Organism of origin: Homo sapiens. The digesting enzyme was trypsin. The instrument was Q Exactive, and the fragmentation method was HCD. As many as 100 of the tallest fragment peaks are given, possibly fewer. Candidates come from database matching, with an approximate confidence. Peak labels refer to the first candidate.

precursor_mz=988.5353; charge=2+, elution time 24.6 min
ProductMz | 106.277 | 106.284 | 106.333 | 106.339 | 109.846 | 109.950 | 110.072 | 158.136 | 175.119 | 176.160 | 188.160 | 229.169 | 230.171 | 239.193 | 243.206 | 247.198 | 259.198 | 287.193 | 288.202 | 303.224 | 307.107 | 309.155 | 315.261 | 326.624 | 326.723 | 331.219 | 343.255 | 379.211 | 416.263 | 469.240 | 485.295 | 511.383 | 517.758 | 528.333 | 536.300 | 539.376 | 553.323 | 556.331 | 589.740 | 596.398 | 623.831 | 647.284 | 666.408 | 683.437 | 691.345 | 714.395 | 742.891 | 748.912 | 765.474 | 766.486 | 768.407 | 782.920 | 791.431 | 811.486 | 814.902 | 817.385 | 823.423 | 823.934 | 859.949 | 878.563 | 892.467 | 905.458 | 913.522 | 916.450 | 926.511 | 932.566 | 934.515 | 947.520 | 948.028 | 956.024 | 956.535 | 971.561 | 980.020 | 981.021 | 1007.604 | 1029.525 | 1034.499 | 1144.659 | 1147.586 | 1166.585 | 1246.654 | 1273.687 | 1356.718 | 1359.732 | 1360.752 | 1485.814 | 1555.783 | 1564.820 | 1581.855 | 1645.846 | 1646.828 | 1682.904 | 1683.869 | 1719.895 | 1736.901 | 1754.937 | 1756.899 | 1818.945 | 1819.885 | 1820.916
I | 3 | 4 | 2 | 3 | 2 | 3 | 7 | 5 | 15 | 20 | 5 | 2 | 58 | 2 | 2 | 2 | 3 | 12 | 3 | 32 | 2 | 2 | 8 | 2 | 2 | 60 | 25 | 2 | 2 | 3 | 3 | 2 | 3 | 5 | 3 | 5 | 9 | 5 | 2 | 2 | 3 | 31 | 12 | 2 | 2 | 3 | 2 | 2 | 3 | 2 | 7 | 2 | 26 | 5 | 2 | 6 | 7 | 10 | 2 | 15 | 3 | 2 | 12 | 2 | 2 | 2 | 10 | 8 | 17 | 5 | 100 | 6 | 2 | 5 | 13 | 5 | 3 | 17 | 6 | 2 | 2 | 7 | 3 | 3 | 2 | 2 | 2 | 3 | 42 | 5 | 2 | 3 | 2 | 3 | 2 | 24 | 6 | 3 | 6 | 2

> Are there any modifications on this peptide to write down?
Reportable modification: yes; a TMT 6/10/11-plex tag on the N-terminus and oxidation on M5.

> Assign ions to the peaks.
175.12 = y1+ +R, 288.20 = y2+ +L, 416.26 = y3+ +Q, 553.32 = y4+ +H, 666.41 = y5+ +L, 765.47 = y6+ +V, 878.56 = y7+ +L, 1007.60 = y8+ +E, 1144.66 = y9+ +H, 1273.69 = y10+ +E, 1645.85 = y14+, 823.42 = y14++, 331.22 = b1+ +(tmt)-T, 485.30 = b3+ +PG, 556.33 = b4+ +A, 536.30 = y4-NH3+, 1581.86 = y14-CH4SO+, 791.43 = y14-CH4SO++, 768.41 = b6-CH4SO+, 892.47 = b14-H2O++, 303.22 = a1+, 528.33 = a4+, 956.54 = prec-CH4SO++, 980.02 = prec-NH3++, 379.21 = int LHQ, 110.07 = Imm-H, 230.17 = cleaved tag

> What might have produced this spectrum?
(tmt)-TPGAM(ox)EHELVLHQLR (prob. 0.99)

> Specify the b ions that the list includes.
b1, b3 and b4.

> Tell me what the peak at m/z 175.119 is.
m/z 175.119 is assigned as y1+, that is, the last residue (R), charge 1+.

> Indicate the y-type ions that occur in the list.
y1, y2, y3, y4, y5, y6, y7, y8, y9, y10 and y14.